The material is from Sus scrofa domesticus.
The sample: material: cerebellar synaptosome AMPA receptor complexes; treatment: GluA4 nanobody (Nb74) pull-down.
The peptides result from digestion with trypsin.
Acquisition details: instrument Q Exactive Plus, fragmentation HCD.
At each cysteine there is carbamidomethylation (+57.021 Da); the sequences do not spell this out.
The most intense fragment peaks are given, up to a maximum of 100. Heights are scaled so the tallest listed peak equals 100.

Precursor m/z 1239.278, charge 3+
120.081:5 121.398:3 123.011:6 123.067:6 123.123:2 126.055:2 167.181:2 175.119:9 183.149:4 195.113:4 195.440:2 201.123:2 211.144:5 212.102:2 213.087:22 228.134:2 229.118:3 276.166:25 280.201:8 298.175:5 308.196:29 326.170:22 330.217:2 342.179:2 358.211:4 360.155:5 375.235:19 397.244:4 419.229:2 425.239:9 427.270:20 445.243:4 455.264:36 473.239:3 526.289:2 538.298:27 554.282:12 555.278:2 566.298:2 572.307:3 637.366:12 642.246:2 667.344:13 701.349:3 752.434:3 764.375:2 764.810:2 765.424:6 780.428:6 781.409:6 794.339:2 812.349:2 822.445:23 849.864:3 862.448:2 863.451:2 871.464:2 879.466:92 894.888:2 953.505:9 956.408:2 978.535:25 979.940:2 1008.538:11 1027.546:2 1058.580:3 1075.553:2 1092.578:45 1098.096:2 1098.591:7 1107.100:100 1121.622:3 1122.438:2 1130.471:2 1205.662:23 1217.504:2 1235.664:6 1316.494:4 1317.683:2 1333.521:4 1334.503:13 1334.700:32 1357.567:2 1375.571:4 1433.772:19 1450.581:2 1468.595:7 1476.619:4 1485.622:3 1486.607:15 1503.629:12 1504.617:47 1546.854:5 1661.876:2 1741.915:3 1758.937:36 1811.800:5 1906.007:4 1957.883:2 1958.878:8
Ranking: {"GLPNGGGGGGSGSSSSSAEPPLFPDIVELNVGGQVYVTR": 0.99}
PTMs: none
Elemental formula: C160H251N45O57
Monoisotopic mass: 3714.8125 Da
Explained intensity: 76%
Neutral mass: 3714.812 Da
Stretches of unproven order: G1-E19, P21-L22
Peaks accounted for: 175.119 [y1] | 276.166 [y2] | 375.235 [y3] | 538.298 [y4] | 637.366 [y5] | 765.424 [y6] | 822.445 [y7] | 879.466 [y8] | 978.535 [y9] | 1092.578 [y10] | 1205.662 [y11] | 1334.700 [y12] | 1433.772 [y13] | 1546.854 [y14] | 1661.876 [y15] | 1758.937 [y16] | 1906.007 [y17] | 953.505 [y17²⁺] | 1058.580 [y19²⁺] | 1107.100 [y20²⁺] | 1503.629 [b19] | 1957.883 [b23] | 358.211 [y3-NH3] | 862.448 [y8-NH3] | 1075.553 [y10-NH3] | 1317.683 [y12-NH3] | 1741.915 [y16-NH3] | 871.464 [y16-NH3²⁺] | 1098.096 [y20-H2O²⁺] | 1098.591 [y20-NH3²⁺] | 794.339 [b11-NH3] | 1357.567 [b18-NH3] | 1485.622 [b19-H2O] | 1486.607 [b19-NH3] | 183.149 [LP-CO internal] | 195.113 [PP internal] | 201.123 [VT internal] | 211.144 [LP internal] | 212.102 [PN internal] | 213.087 [PD internal] | 228.134 [LN internal] | 229.118 [DI internal] | 308.196 [PPL internal] | 326.170 [PDI internal] | 342.179 [VGGQ internal] | 360.155 [FPD internal] | 425.239 [PDIV internal] | 455.264 [PPLF internal] | 473.239 [LFPD internal] | 554.282 [PDIVE internal] | 667.344 [PPLFPD internal] | 120.081 [imm. F] | 863.451 [y8-NH3 M+1]